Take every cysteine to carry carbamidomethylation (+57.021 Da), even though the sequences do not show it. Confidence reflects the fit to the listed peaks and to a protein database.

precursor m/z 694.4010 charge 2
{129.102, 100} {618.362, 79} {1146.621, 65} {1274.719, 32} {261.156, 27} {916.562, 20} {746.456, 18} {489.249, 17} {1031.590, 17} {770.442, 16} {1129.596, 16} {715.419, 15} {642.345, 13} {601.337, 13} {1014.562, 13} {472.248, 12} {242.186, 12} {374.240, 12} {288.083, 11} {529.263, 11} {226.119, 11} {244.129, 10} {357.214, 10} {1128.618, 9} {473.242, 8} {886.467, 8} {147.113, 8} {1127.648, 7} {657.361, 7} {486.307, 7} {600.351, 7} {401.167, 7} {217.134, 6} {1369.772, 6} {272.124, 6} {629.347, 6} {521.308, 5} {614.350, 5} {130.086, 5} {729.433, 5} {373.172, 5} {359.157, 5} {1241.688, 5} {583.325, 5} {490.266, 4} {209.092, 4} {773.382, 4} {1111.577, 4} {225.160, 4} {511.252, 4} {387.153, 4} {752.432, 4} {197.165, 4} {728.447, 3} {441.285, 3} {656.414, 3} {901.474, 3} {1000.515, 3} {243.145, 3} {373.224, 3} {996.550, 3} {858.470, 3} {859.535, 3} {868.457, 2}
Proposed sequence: LKDDGLKPFLNK
Assignment confidence: very high
Theoretical neutral mass: 1386.7871 Da | Error: +0.2 ppm | Precursor neutral mass: 1386.787 Da | Order not fixed by the main ion series: none
Peaks accounted for:
129.102 → y1-H2O
618.362 → y5
1146.621 → y10
1274.719 → y11
261.156 → y2
916.562 → y8
746.456 → y6
1031.590 → y9
770.442 → b7
1129.596 → y10-NH3
642.345 → b6
601.337 → y5-NH3
1014.562 → b9
242.186 → b2
374.240 → y3
288.083 → int DDG
529.263 → b5
244.129 → y2-NH3
357.214 → b3
147.113 → y1
1127.648 → b10
486.307 → int LKPF
401.167 → int DDGL
629.347 → y11-NH3 2+
521.308 → y4
614.350 → a6
130.086 → y1-NH3
729.433 → y6-NH3
359.157 → int KDD
1241.688 → b11
225.160 → b2-NH3
511.252 → b5-H2O
752.432 → b7-H2O
243.145 → y2-H2O
373.224 → int KPF
996.550 → b9-H2O
859.535 → y7

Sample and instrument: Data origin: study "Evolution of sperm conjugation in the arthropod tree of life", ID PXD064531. The sample: organism: Cuerna striata; material: spermatostyles (pooled from several males); extract: SDS-PAGE gel slice, in-gel tryptic digest; fraction: gel slice 4. Proteolytic enzyme: trypsin. Instrument = Orbitrap Fusion Lumos.